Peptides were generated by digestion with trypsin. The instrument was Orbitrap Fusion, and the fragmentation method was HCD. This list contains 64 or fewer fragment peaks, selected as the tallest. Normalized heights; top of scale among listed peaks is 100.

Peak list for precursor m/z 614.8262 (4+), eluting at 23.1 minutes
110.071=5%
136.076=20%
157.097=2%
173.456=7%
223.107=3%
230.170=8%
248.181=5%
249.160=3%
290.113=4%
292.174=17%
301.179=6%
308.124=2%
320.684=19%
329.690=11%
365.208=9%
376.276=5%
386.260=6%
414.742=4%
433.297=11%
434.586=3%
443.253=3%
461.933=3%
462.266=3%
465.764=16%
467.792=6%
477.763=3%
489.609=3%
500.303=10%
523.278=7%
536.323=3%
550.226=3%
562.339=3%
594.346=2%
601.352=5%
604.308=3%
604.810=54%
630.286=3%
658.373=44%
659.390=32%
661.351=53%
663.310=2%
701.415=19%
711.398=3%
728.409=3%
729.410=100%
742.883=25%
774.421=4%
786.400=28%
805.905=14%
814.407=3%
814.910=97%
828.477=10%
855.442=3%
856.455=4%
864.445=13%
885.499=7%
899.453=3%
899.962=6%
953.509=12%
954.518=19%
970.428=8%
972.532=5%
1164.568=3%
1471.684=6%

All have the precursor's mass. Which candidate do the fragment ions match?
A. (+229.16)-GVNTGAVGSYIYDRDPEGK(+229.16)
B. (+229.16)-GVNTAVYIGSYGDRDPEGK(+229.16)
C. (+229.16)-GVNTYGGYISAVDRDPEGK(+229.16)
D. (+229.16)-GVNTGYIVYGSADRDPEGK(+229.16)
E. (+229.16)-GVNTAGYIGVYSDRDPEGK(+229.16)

A: (+229.16)-GVNTGAVGSYIYDRDPEGK(+229.16).

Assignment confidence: near certain, 99%
Peak annotations: 136.08 (Imm-Y), 157.10 (int VG), 230.17 (tag ion), 290.11 (int GSY-H2O), 308.12 (int GSY), 376.28 (y1), 386.26 (b2), 433.30 (y2), 465.76 (y6++), 500.30 (b3), 523.28 (y7++), 550.23 (int YDRD), 562.34 (y3), 601.35 (b4), 604.81 (y8++), 658.37 (b5), 659.39 (y4), 661.35 (y9++), 701.42 (a6), 711.40 (b6-H2O), 729.41 (b6), 742.88 (y10++), 774.42 (y5), 786.40 (y11++), 805.91 (y12-H2O++), 814.91 (y12++), 828.48 (b7), 855.44 (y13-H2O++), 864.45 (y13++), 885.50 (b8), 899.45 (b15++), 899.96 (y14++), 954.52 (b9-H2O), 972.53 (b9)